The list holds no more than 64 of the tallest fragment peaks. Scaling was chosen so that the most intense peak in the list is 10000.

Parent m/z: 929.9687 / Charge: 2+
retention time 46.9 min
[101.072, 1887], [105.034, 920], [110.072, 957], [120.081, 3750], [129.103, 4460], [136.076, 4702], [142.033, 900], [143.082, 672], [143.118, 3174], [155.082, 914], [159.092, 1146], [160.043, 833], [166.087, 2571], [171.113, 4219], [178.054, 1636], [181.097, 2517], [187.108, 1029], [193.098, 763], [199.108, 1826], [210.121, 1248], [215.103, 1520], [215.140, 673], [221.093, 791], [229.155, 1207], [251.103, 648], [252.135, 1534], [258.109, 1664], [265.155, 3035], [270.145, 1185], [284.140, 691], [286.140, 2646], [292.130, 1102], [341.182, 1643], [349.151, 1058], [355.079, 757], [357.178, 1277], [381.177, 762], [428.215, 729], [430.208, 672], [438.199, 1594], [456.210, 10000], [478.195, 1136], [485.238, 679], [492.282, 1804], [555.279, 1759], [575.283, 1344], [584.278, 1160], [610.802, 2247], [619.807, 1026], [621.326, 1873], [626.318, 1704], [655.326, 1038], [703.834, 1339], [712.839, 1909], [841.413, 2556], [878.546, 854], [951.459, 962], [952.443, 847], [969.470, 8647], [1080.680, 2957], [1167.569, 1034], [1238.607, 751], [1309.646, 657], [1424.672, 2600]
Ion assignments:
y1 166.087
y2 265.155
b4 492.282
b5 621.326
b7 841.413
b8 969.470
b8^2 485.238
b10 1167.569
b11 1238.607
b11^2 619.807
b12 1309.646
b12^2 655.326
b13 1424.672
b13^2 712.839
b2-17 199.108
b8-18 951.459
b8-17 952.443
b10-18^2 575.283
b11-18^2 610.802
b13-18^2 703.834
int. AA 143.082
int. VA-28 143.118
int. VA 171.113
int. DV-28 187.108
int. GY-28 193.098
int. DV 215.103
int. GY 221.093
int. SY 251.103
int. PTA-18 252.135
int. AAD 258.109
int. PTA 270.145
int. ADV 286.140
int. YQ 292.130
int. PTAA 341.182
int. GYQ 349.151
int. AADV 357.178
int. PTAAD 456.210
int. EGYQ 478.195
int. PTAADV 555.279
imm Q 101.072
imm F 120.081
imm Y 136.076
Proposed peptides:
  KSYIEGYQPTAADVAVF (confidence 99%)
Chemical formula: C86H127N19O27 | Monoisotopic mass: 1857.9149 Da | Mass error: +4.3 ppm | Bond coverage: 10 of 16 | Neutral mass: 1857.923 Da | Order not fixed by the main ion series: K1-I4, G6-Y7, P9-T10, V14-A15

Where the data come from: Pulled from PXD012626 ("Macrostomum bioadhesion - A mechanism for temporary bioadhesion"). Organism: Macrostomum lignano. The proteins had been digested by Lys-N. MS2 spectra: HCD, acquired on Q Exactive.